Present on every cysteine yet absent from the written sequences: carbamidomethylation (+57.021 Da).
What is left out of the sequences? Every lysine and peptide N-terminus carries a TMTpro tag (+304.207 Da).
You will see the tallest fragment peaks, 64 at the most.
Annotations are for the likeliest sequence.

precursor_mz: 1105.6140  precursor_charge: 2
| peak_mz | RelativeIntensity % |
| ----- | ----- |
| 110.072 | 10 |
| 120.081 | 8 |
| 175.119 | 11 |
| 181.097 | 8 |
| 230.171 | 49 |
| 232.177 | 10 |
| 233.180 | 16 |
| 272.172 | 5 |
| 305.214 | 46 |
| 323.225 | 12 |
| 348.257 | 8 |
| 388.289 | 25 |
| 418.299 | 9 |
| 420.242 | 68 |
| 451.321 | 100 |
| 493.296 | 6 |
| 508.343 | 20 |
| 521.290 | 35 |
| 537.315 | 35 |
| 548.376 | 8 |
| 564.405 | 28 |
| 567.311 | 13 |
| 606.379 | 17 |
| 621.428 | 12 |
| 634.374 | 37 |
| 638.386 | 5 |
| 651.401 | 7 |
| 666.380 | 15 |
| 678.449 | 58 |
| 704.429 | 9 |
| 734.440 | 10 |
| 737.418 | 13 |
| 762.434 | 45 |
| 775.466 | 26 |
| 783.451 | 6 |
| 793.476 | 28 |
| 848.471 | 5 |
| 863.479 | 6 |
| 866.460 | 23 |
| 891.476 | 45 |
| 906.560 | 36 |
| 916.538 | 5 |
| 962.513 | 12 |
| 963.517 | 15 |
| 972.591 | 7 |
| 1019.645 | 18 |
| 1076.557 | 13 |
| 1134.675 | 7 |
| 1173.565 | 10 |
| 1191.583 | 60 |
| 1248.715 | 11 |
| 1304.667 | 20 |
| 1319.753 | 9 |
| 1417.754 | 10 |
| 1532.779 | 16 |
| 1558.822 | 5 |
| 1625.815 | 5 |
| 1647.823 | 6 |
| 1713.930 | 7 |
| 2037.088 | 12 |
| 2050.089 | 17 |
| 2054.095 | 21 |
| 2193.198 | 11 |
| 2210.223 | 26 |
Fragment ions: {"y1": 451.32, "y2": 564.41, "y3": 678.45, "y4": 793.48, "y5": 906.56, "y6": 1019.65, "y7": 1134.68, "y8": 1248.72, "y9": 1319.75, "b1": 420.24, "b2": 521.29, "b3": 634.37, "b4": 762.43, "b5": 891.48, "b6": 962.51, "b7": 1076.56, "b8": 1191.58, "b9": 1304.67, "b10": 1417.75, "b11": 1532.78, "y4-H2O": 775.47, "b8-H2O": 1173.57, "a2": 493.30, "a3": 606.38, "a4": 734.44, "a5": 863.48, "parent": 2210.22, "whole tag": 305.21}
Proposed peptide: DTLQEANDILN[+0.9840]NLK (confidence 99%)
Modifications: deamidation on N11
Elemental formula: C83[13C]14H162N20[15N]4O33
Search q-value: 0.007
From protein: Laminin subunit gamma-1 (LAMC1, P11047)
Position in protein: 1358-1371
Protein's organism: Homo sapiens
Measured neutral mass: 2209.213 Da
Order taken from the database: none

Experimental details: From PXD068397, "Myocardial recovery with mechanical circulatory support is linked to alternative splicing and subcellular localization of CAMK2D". Organism of origin: Homo sapiens. The proteins underwent trypsin digestion. The instrument was Q Exactive HF-X. Where isotope peaks gave a fragment's charge, it was converted to its singly charged m/z.